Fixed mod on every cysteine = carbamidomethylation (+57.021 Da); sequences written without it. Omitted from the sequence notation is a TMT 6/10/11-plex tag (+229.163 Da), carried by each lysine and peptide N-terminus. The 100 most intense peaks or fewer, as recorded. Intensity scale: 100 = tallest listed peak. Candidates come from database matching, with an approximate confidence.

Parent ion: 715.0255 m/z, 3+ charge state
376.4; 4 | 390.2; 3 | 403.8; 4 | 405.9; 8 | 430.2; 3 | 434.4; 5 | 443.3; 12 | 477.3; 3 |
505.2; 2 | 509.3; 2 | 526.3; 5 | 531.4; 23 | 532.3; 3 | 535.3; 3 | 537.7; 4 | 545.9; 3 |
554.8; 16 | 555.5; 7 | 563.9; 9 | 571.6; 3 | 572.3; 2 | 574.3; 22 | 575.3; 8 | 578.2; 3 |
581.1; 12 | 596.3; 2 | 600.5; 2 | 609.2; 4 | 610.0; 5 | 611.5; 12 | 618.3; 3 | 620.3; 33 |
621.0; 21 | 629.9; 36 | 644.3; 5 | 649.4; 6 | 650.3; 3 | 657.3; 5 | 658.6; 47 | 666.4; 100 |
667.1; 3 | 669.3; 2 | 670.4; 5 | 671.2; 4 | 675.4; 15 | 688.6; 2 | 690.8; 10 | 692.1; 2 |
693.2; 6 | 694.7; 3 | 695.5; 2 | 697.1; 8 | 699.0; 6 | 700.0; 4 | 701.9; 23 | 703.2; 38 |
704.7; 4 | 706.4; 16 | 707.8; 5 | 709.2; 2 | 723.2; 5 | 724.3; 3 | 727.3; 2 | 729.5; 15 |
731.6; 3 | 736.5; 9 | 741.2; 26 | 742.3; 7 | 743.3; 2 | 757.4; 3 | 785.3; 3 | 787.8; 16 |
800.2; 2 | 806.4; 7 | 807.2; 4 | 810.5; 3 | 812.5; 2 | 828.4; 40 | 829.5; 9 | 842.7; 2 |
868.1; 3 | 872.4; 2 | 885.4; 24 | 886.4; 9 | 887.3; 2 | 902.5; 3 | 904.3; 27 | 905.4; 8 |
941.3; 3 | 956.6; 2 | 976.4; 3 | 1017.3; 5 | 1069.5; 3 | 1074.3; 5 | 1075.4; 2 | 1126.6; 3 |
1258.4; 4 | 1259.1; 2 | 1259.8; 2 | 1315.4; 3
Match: TSLPTVGPSGLYS[Phospho]PSTNR (99%)
Modified residues: phosphorylation on S13
Formula: C87[13C]4H149N23[15N]O33P
Monoisotopic mass: 2142.0561 Da
Precursor mass error: -0.7 ppm
Matched intensity: 48%
Protein match: Activating transcription factor 7-interacting protein 1 (ATF7IP, Q6VMQ6)
Position in protein: 887-904
Organism: Homo sapiens
Measured neutral mass: 2142.055 Da
Order not fixed by the main ion series: T1-L3, P4-T5, P8-S9, S15-R18
Peaks accounted for: 658.6 y12^2 | 828.4 b6 or b15-98^2 | 629.9 y11^2 | 620.3 b11^2 | 904.3 y7 | 741.2 y6 | 885.4 b7 | 531.4 b3 | 701.9 b12^2 | 574.3 y5 | 554.8 b10-18^2 | 729.5 b5 | 581.1 y10^2 or y11-98^2 | 443.3 b7^2 | 611.5 b11-18^2 | 886.4 b7+i | 563.9 b10^2 | 736.5 b13-98^2 | 905.4 y7+i | 575.3 y5+i | 806.4 y7-98 | 742.3 y6+i | 1126.6 b10 | 477.3 y4 | 1069.5 b9

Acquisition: Origin (species): Homo sapiens. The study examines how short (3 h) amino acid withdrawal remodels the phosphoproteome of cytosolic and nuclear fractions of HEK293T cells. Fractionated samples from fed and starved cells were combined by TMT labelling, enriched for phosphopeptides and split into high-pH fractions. Experimental condition: strain: HEK293T; material: cells; extract: phosphopeptide enrichment (Fe-NTA); fraction: 6. Proteins were cut into peptides with trypsin. For these measurements the instrument was Orbitrap Fusion Lumos and fragmentation was done by CID. Low-resolution MS/MS; allow 0.5 m/z on fragment masses.